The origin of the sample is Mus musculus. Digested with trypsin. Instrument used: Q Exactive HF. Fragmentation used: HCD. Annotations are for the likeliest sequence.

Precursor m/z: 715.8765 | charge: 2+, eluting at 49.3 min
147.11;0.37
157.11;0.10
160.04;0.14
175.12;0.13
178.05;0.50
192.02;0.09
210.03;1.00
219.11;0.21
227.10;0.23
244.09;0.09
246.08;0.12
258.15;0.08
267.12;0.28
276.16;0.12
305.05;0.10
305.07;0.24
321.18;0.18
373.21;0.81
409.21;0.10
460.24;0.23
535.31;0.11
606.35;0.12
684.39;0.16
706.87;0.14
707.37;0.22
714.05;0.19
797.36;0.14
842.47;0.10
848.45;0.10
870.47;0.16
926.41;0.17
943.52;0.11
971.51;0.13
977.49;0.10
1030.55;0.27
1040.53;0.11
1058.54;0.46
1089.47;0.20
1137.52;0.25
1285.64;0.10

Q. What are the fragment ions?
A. y(3) at 373.21; b(9) at 1058.54; y(1) at 147.11; a(9) at 1030.55; y(4) at 460.24; precursor-H2O++ 13C at 707.37; b(6) at 684.39; b(7) at 870.47; precursor-H2O++ at 706.87; b(8) at 971.51; y(2) at 276.16; a(8) at 943.52; b(9)-H2O at 1040.53; a(7) at 842.47; y(2)-H2O at 258.15

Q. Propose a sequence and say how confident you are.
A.
* RPVAPYWTSPEK: 0.99